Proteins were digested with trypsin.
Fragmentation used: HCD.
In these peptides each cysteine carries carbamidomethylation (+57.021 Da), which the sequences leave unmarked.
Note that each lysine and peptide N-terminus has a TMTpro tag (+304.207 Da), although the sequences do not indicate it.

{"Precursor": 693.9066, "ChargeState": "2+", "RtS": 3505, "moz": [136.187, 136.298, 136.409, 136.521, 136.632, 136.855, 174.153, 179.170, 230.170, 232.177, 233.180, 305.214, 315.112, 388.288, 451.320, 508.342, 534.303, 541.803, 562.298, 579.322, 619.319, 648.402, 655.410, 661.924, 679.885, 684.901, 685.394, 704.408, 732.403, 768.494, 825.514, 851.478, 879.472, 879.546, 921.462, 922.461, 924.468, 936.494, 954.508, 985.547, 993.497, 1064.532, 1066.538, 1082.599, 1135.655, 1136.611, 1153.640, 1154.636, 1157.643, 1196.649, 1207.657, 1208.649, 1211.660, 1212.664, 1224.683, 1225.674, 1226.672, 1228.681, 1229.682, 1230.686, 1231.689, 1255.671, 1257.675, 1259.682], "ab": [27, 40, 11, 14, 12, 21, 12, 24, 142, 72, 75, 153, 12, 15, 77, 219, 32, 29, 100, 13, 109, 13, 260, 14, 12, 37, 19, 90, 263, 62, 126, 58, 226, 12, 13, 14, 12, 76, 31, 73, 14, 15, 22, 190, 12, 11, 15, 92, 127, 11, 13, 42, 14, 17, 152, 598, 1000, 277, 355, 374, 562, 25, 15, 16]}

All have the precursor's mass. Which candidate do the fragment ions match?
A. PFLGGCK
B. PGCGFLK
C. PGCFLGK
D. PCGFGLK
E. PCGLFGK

The peptide is PCGLFGK (E).

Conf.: 0.99
Peak labels:
ion	m/z
cleaved tag	305.214
y1	451.320
y2	508.342
a2	534.303
b2	562.298
b3	619.319
y3	655.410
precursor-18^2	684.901
precursor-17^2	685.394
a4	704.408
b4	732.403
y4	768.494
y5	825.514
a5	851.478
b5	879.472
b6	936.494
y6	985.547